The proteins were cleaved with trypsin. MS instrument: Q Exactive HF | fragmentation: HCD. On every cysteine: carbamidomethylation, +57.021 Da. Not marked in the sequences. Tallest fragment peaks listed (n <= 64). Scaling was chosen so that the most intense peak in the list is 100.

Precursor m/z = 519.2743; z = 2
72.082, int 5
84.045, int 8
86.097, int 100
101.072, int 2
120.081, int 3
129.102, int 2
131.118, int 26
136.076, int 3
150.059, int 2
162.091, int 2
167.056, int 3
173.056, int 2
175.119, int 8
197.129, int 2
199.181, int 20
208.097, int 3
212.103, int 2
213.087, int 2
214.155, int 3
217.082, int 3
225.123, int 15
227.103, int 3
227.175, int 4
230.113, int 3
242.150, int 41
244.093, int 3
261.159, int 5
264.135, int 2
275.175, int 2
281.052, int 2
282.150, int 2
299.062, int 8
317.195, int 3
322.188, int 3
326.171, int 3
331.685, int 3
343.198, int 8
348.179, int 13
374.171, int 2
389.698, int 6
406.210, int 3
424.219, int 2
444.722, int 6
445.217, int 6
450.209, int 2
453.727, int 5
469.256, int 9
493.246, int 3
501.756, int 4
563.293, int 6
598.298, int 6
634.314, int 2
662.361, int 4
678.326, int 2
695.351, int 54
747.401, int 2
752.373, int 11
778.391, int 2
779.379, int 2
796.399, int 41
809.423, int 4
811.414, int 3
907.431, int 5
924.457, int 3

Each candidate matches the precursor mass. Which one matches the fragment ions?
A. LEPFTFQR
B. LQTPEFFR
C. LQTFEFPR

(B)
Matching the b and y ions to the spectrum gives 2 for A, 10 for B and 7 for C.

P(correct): 0.99
Annotation: 84.045: imm. E-H2O, 86.097: imm. L/I, 101.072: imm. Q, 120.081: imm. F, 175.119: y1, 212.103: internal-QT-H2O, 214.155: a2, 225.123: b2-NH3, 227.103: internal-PE, 230.113: internal-QT, 242.150: b2, 322.188: y2, 326.171: b3-NH3, 343.198: b3, 348.179: y5(2+), 374.171: internal-PEF, 389.698: y6-H2O(2+), 453.727: y7-H2O(2+), 469.256: y3, 598.298: y4, 678.326: y5-NH3, 695.351: y5, 778.391: y6-H2O, 779.379: y6-NH3, 796.399: y6, 907.431: y7-NH3, 924.457: y7